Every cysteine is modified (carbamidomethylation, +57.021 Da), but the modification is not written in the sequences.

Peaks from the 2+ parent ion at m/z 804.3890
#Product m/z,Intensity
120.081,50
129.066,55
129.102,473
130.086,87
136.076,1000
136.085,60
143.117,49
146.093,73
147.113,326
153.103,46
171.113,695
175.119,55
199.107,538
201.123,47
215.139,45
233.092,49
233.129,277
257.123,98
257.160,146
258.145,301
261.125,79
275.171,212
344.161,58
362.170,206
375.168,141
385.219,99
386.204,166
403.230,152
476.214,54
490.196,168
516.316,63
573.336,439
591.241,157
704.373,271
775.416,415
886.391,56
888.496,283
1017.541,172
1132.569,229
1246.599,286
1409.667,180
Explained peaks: y1 +K at 147.11, y2 +Q at 275.17, y3 +Q at 403.23, y4 +L at 516.32, y5 +G at 573.34, y6 +M at 704.37, y7 +A at 775.42, y8 +L at 888.50, y9 +E at 1017.54, y10 +D at 1132.57, y11 +N at 1246.60, y12 +Y at 1409.67, b2 +TP at 199.11, b3 +Y at 362.17, b4 +N at 476.21, b5 +D at 591.24, y1-H2O at 129.10, y1-NH3 at 130.09, y2-H2O at 257.16, y2-NH3 at 258.15, y3-H2O at 385.22, y3-NH3 at 386.20, b3-H2O at 344.16, b8-H2O at 886.39, a2 at 171.11, int. PY-CO at 233.13, int. QQ at 257.12, int. PY at 261.13, int. PYN at 375.17, int. PYND at 490.20, Imm-Y at 136.08
Candidate peptides:
1) TPYNDELAMGLQQK - 99%
Modified residues: none; Monoisotopic mass: 1606.7661 Da; Mass error: -1.7 ppm; Organism: Escherichia coli; Measured neutral mass: 1606.763 Da

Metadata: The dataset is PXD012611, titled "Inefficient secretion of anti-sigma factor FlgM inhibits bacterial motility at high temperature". Sample: Escherichia coli. Recorded for this sample: run type: fraction series; material: cells; pool: peptides of all growth temperatures (37°C and 42°C); extract: high pH reversed-phase peptide fraction. The enzyme used for digestion was trypsin. Run on Q Exactive.